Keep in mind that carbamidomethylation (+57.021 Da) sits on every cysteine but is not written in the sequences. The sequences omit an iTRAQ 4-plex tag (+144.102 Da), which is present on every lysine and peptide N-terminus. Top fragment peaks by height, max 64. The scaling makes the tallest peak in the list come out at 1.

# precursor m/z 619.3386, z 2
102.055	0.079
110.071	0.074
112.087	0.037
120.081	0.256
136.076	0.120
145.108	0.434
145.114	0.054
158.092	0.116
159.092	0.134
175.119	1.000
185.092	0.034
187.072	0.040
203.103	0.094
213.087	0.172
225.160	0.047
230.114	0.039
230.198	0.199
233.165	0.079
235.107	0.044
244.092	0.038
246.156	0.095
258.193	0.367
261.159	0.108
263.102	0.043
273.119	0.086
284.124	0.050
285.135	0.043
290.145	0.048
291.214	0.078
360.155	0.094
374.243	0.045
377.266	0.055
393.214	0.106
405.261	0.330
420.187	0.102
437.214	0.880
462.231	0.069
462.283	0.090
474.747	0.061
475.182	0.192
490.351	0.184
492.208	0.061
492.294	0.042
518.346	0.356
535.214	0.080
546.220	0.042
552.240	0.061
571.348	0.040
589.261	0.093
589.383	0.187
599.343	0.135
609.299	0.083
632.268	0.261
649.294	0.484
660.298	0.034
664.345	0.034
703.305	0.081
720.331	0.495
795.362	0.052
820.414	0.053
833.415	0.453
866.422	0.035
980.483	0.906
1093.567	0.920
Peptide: LFLAPDFDR (very high)
Formula: C56[13C]3H88N13[15N]O15; Calculated mass: 1236.6625 Da; Error: +0.2 ppm; Backbone bonds with an ion: 8 of 8; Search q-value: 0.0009; Species: Mus musculus; Cleavage: one end was not made by the enzyme; Residues whose order the peaks leave open: none
Ions assigned: 112.09 (Imm-R-17) | 120.08 (Imm-F) | 145.11 (tag ion) | 158.09 (y1-17) | 175.12 (y1) | 185.09 (int(PD-28)) | 213.09 (int(PD)) | 230.20 (a1) | 233.17 (int(FL-28)) | 235.11 (int(DF-28)) | 258.19 (b1) | 261.16 (int(FL)) | 263.10 (int(DF)) | 273.12 (y2-17) | 284.12 (int(APD)) | 290.15 (y2) | 360.16 (int(PDF)) | 377.27 (a2) | 405.26 (b2) | 420.19 (y3-17) | 437.21 (y3) | 475.18 (int(PDFD)) | 490.35 (a3) | 518.35 (b3) | 535.21 (y4-17) | 552.24 (y4) | 589.38 (b4) | 632.27 (y5-17) | 649.29 (y5) | 703.31 (y6-17) | 720.33 (y6) | 833.42 (y7) | 980.48 (y8)

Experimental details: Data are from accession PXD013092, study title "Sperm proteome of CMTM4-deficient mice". The biological material was derived from Mus musculus. Digestion was done with trypsin. The measurements were made on Q Exactive.